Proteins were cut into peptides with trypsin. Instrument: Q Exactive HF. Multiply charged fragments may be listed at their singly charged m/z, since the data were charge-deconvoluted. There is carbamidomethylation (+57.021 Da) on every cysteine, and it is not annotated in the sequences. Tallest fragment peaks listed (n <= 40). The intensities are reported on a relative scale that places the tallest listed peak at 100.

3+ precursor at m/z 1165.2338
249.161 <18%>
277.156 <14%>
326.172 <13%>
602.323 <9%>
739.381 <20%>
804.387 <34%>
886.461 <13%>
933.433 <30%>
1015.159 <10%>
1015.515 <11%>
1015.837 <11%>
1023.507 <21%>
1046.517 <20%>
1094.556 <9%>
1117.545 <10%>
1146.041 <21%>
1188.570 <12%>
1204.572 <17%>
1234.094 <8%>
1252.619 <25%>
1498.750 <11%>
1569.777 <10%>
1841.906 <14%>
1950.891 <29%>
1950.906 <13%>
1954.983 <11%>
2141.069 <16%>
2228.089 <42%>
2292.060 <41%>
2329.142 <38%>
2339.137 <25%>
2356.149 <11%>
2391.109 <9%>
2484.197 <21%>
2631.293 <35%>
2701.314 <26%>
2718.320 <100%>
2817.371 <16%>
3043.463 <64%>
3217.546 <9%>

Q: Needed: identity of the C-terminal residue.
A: Arginine [R].

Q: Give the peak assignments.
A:
* 602.323 = y5+
* 739.381 = y6+
* 886.461 = y7+
* 1023.507 = y8+
* 1094.556 = y9+
* 1252.619 = y11+
* 1498.750 = y13+
* 1569.777 = y14+
* 1841.906 = y17+
* 1954.983 = y18+
* 2141.069 = y19+
* 2228.089 = y20+
* 2356.149 = y21+
* 2484.197 = y22+
* 2631.293 = y23+
* 2718.320 = y24+
* 2817.371 = y25+
* 3043.463 = y27+
* 3217.546 = y29+
* 277.156 = b2+
* 2329.142 = b21+
* 2339.137 = y21-NH3+
* 1234.094 = y22-NH3++
* 2701.314 = y24-NH3+
* 249.161 = a2+
* 326.172 = internal PEV

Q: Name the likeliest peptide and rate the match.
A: LYSSPEVSFQQSWLNSAAFVSAAHFHANIER
Probability: 99%